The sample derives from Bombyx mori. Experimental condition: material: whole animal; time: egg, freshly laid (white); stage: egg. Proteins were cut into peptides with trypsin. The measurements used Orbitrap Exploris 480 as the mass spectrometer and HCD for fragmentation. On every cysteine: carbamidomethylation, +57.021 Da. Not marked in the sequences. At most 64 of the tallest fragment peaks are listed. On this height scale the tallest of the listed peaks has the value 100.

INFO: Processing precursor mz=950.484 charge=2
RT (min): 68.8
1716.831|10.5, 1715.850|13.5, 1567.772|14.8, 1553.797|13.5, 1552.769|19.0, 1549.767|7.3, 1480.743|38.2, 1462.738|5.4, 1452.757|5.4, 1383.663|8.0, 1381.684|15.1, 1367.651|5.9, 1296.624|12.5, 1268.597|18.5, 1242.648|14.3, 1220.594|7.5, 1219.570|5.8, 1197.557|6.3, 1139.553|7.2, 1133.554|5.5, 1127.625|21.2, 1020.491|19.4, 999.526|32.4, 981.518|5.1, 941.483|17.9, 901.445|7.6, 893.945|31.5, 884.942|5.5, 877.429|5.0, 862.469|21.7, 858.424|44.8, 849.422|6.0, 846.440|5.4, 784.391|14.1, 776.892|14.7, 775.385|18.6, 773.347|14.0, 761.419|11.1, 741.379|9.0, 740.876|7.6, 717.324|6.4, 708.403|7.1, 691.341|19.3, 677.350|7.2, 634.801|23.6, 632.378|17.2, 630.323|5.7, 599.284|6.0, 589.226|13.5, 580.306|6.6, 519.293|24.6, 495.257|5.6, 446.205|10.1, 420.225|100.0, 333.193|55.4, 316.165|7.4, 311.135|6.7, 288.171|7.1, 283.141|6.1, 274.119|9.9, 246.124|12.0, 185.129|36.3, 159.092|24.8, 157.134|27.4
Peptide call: IAYGD[Dehydrated]GVDKHTELVSWK, 85%; else anything else, 15%
Modifications: dehydration on D5
Formula: C87H130N22O26
Calculated mass: 1898.9527 Da
Explained intensity: 84%
Cleavages seen: 13 of 16
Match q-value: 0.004
Residues whose order the peaks leave open: G4-V7
Fragment matches: [(420.225, "y3"), (333.193, "y2"), (858.424, "y15++"), (1480.743, "b14"), (185.129, "b2"), (999.526, "y8"), (893.945, "y16++"), (157.134, "a2"), (159.092, "immonium W"), (519.293, "y4"), (634.801, "b12++"), (862.469, "y7"), (1127.625, "y9"), (1020.491, "b10-H2O"), (691.341, "b13++"), (1552.769, "y14"), (775.385, "b15-H2O++"), (1268.597, "b12"), (941.483, "p-H2O++"), (632.378, "y5"), (1381.684, "b13"), (1567.772, "b15"), (776.892, "y14++"), (1242.648, "y10"), (784.391, "b15++"), (773.347, "b8"), (1715.850, "y15"), (246.124, "internal SW-CO"), (761.419, "y6"), (274.119, "internal SW"), (741.379, "b14++ 13C"), (740.876, "b14++"), (901.445, "b9"), (316.165, "y2-NH3"), (1549.767, "b15-H2O"), (1139.553, "b11"), (311.135, "internal GD[Dehydrated]GV"), (849.422, "y15-H2O++"), (884.942, "y16-H2O++"), (1452.757, "a14"), (1462.738, "b14-H2O"), (981.518, "y8-H2O"), (877.429, "b16++")]